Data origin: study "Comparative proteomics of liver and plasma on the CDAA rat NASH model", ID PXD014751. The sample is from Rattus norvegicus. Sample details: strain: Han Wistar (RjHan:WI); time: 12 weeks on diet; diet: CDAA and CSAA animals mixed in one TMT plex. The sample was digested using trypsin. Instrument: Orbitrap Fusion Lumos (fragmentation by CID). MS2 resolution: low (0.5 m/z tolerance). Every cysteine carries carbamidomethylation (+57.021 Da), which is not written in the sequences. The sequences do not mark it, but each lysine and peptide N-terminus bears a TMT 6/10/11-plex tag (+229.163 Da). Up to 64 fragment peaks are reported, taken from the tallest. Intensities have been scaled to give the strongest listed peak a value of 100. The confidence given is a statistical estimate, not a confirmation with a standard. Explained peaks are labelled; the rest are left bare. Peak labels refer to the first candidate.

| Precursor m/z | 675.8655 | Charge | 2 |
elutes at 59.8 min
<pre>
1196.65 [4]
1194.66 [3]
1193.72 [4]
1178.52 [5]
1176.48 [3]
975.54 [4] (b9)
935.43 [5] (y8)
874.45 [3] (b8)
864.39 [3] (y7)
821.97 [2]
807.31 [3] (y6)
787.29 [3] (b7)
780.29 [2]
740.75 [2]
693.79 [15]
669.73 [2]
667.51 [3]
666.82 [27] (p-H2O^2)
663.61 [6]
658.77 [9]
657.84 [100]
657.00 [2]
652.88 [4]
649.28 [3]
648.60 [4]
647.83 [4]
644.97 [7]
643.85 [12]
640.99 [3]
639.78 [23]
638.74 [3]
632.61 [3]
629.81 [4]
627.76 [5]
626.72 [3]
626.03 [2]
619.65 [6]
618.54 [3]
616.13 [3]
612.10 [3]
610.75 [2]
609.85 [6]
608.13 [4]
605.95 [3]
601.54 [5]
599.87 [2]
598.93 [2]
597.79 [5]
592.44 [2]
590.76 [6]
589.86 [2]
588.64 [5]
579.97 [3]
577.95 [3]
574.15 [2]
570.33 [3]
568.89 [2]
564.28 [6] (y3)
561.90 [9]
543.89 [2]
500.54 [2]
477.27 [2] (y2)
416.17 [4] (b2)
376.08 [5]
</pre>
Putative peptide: GEAGGGESTK
Assignment confidence: very high, 99%
Other candidates: nothing close
Modified residues: only the fixed ones
Mass error: -2.1 ppm
Explained intensity: 15%
Bond coverage: 6 of 9
Protein match: DnaJ (Hsp40) homolog, subfamily B, member 12 (Dnajb12, Q5FVC4)
Position in protein: 84-93
Measured neutral mass: 1349.716 Da
Residues whose order the peaks leave open: G1-E2, G5-E7